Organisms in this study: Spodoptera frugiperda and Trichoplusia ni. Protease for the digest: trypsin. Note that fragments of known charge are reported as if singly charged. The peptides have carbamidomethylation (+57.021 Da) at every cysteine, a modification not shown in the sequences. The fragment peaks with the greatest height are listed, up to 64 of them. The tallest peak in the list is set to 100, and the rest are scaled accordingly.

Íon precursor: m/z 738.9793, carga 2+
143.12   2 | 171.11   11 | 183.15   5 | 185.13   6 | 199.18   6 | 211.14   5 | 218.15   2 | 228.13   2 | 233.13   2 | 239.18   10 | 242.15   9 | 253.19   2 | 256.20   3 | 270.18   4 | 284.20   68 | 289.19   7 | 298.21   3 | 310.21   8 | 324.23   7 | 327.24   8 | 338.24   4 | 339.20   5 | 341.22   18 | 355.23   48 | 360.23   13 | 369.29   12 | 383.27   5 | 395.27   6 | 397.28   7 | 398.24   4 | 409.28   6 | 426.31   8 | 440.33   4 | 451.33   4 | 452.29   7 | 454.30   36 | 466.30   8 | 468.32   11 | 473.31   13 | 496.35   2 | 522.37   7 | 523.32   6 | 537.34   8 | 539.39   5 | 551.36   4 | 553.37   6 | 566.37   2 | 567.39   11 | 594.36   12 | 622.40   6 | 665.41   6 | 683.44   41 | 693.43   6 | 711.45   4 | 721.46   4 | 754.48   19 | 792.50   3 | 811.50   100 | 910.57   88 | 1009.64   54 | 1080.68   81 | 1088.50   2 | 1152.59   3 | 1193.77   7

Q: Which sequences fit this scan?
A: IGLIAVVGAPILAAAK [99%]

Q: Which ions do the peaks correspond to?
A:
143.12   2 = a2 | 171.11   11 = b2 | 183.15   5 = int PI-28 | 185.13   6 = int IA | 199.18   6 = ? | 211.14   5 = int PI | 218.15   2 = y2 | 228.13   2 = int VGA | 233.13   2 = ? | 239.18   10 = ? | 242.15   9 = ? | 253.19   2 = ? | 256.20   3 = a3 | 270.18   4 = int AVV | 284.20   68 = b3 | 289.19   7 = y3 | 298.21   3 = int LIA | 310.21   8 = ? | 324.23   7 = int PIL | 327.24   8 = ? | 338.24   4 = ? | 339.20   5 = int GAPI | 341.22   18 = ? | 355.23   48 = int GLIA | 360.23   13 = y4 | 369.29   12 = a4 | 383.27   5 = int IAVV | 395.27   6 = ? | 397.28   7 = b4 | 398.24   4 = ? | 409.28   6 = ? | 426.31   8 = ? | 440.33   4 = ? | 451.33   4 = ? | 452.29   7 = ? | 454.30   36 = ? | 466.30   8 = int PILAA | 468.32   11 = b5 | 473.31   13 = y5 | 496.35   2 = ? | 522.37   7 = ? | 523.32   6 = ? | 537.34   8 = int PILAAA | 539.39   5 = a6 | 551.36   4 = ? | 553.37   6 = ? | 566.37   2 = ? | 567.39   11 = b6 | 594.36   12 = ? | 622.40   6 = ? | 665.41   6 = ? | 683.44   41 = y7 | 693.43   6 = ? | 711.45   4 = ? | 721.46   4 = ? | 754.48   19 = y8 | 792.50   3 = ? | 811.50   100 = y9 | 910.57   88 = y10 | 1009.64   54 = y11 | 1080.68   81 = y12 | 1088.50   2 = ? | 1152.59   3 = ? | 1193.77   7 = y13

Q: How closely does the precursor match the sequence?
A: The expected m/z is 738.9792, making the error +0.1 ppm.

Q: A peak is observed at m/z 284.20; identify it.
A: You are looking at b3 at m/z 284.20, which corresponds to the first 3 residues (IGL), charge 1+.

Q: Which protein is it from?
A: Uncharacterized protein LOC113494126 isoform X1 (LOC113494126, A0A7E5VIJ3, Trichoplusia ni), residues 3784 to 3799.

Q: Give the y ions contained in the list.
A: y2, y3, y4, y5, y7, y8, y9, y10, y11, y12 and y13.